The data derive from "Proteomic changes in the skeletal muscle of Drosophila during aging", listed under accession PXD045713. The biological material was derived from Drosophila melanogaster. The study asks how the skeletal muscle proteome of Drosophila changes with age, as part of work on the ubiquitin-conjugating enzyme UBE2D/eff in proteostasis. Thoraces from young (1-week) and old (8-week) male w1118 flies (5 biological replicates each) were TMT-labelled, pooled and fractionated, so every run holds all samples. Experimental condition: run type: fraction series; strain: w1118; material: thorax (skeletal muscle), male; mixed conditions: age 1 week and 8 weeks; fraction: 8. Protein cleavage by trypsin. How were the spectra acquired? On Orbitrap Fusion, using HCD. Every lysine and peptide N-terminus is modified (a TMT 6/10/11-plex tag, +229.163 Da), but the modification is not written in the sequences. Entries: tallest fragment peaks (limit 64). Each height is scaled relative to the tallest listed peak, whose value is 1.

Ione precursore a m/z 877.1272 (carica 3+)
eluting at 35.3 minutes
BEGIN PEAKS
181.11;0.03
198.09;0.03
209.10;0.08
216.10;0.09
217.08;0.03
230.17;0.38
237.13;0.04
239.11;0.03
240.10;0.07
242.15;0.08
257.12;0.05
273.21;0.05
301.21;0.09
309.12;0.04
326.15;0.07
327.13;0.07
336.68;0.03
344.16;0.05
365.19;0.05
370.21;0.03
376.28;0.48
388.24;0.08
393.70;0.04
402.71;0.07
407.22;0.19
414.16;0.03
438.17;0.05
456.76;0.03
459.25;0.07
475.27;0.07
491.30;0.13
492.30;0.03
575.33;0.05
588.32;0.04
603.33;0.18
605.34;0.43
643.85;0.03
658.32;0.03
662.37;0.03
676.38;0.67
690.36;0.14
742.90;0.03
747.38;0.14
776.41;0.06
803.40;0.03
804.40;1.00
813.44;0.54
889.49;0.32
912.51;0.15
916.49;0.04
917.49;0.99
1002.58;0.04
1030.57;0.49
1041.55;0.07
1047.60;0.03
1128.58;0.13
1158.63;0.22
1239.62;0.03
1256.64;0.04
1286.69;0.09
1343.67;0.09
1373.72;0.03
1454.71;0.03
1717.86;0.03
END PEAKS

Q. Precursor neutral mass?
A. Neutral mass = 3 × (m/z − 1.00728) = 2628.360 Da.

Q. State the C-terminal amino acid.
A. Lysine, symbol K.

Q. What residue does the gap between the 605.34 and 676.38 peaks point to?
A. The gap amounts to 71.04; the matching residue is alanine (A) at residue mass 71.04.

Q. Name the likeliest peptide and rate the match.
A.
* ASSQSGGIIQQSQSEVHANDK (99%)

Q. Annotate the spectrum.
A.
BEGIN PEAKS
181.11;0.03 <int. HA-CO>
198.09;0.03 <int. SQ-H2O>
209.10;0.08 <int. HA>
216.10;0.09 <int. SQ>
217.08;0.03 <int. SE>
230.17;0.38 <cleaved tag>
237.13;0.04 <int. VH>
239.11;0.03 <none>
240.10;0.07 <none>
242.15;0.08 <int. IQ>
257.12;0.05 <int. QQ>
273.21;0.05 <a1>
301.21;0.09 <b1>
309.12;0.04 <none>
326.15;0.07 <int. QQS-H2O>
327.13;0.07 <none>
336.68;0.03 <none>
344.16;0.05 <int. QQS>
365.19;0.05 <none>
370.21;0.03 <int. IQQ>
376.28;0.48 <y1>
388.24;0.08 <b2>
393.70;0.04 <none>
402.71;0.07 <none>
407.22;0.19 <y5²⁺>
414.16;0.03 <none>
438.17;0.05 <int. HAND>
456.76;0.03 <y6²⁺>
459.25;0.07 <none>
475.27;0.07 <b3>
491.30;0.13 <y2>
492.30;0.03 <none>
575.33;0.05 <a4>
588.32;0.04 <y3-NH3>
603.33;0.18 <b4>
605.34;0.43 <y3>
643.85;0.03 <none>
658.32;0.03 <none>
662.37;0.03 <a5>
676.38;0.67 <y4>
690.36;0.14 <b5>
742.90;0.03 <none>
747.38;0.14 <b6>
776.41;0.06 <a7>
803.40;0.03 <none>
804.40;1.00 <b7>
813.44;0.54 <y5>
889.49;0.32 <a8>
912.51;0.15 <y6>
916.49;0.04 <none>
917.49;0.99 <b8>
1002.58;0.04 <a9>
1030.57;0.49 <b9>
1041.55;0.07 <y7>
1047.60;0.03 <none>
1128.58;0.13 <y8>
1158.63;0.22 <b10>
1239.62;0.03 <y9-NH3>
1256.64;0.04 <y9>
1286.69;0.09 <b11>
1343.67;0.09 <y10>
1373.72;0.03 <b12>
1454.71;0.03 <y11-NH3>
1717.86;0.03 <b15>
END PEAKS

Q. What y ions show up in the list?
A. y1, y2, y3, y4, y5, y6, y7, y8, y9 and y10.